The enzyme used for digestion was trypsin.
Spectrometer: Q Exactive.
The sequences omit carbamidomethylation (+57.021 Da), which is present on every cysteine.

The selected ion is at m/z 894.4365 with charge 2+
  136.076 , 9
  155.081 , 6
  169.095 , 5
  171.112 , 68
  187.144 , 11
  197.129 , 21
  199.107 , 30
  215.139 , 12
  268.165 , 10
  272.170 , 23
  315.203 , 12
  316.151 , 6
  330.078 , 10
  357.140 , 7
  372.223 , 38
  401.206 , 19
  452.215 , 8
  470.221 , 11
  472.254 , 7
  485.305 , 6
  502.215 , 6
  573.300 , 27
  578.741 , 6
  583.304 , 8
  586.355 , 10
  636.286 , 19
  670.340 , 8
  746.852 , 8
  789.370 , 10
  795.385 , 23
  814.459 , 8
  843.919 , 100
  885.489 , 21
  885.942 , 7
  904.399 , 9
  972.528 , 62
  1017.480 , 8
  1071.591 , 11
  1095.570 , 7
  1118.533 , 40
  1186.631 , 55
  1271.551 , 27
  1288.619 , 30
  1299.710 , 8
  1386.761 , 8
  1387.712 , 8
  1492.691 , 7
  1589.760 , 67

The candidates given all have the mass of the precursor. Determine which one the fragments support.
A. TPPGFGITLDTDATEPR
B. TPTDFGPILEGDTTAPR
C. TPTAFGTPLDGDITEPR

A (TPPGFGITLDTDATEPR). Match counts for b and y ions: 12 for A, 5 for B and 6 for C.

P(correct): 90%
Identified fragments: 272.17: y2 +PR | 401.21: y3 +E | 573.30: y5 +AT | 789.37: y7 +TD | 904.40: y8 +D | 1017.48: y9 +L | 1118.53: y10 +T | 1288.62: y12 +GI | 1589.76: y15 +PGF | 795.39: y15++ | 843.92: y16++ +P | 199.11: b2 +TP | 171.11: a2 | 268.17: a3 | 885.94: parent-NH3++ | 155.08: PG internal | 187.14: IT-CO internal | 197.13: IT-H2O internal | 215.14: IT internal | 472.25: PGFGI internal